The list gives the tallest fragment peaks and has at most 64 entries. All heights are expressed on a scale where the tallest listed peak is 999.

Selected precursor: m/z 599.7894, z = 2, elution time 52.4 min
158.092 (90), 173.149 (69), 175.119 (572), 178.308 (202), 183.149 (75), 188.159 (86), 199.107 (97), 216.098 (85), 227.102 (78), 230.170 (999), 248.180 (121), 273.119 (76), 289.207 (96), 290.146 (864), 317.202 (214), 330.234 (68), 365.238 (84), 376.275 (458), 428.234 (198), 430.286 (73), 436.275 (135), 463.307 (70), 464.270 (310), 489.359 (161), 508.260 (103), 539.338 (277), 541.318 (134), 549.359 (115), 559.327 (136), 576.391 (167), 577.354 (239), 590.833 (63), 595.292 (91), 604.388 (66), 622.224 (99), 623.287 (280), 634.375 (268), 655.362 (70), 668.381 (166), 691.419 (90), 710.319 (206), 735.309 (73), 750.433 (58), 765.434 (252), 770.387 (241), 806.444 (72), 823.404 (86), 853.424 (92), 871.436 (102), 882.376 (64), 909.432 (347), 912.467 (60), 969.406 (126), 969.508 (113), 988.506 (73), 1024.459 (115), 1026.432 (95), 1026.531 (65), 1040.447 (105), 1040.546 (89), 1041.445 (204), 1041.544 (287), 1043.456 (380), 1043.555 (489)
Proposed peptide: [TMT6plex]-SFLGC[Carbamidomethyl]DDR (prob. 99%)
Modifications: a TMT 6/10/11-plex tag on the N-terminus and carbamidomethylation on C5
Calculated mass: 1197.5651 Da
Precursor error: -0.7 ppm
Cleavages seen: 6 of 7
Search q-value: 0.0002
Taxon: Mus musculus
Measured neutral mass: 1197.564 Da
Residues the ladder does not order: C5-D6
Fragment matches: y1+ at 175.119, y2+ at 290.146, y5+ at 622.224, y6+ at 735.309, y7+ at 882.376, b1+ at 317.202, b2+ at 464.270, b3+ at 577.354, b4+ at 634.375, b6+ at 909.432, b7+ at 1024.459, y1-NH3+ at 158.092, y2-NH3+ at 273.119, a1+ at 289.207, a2+ at 436.275, a3+ at 549.359, cleaved tag at 230.170

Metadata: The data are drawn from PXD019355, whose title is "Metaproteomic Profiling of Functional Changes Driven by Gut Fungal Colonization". In terms of species, the sample is from Mus musculus. Sample conditions: material: jejunal tissue. Peptides were generated by digestion with trypsin. Fragment spectra were generated by HCD and measured on Orbitrap Fusion Lumos.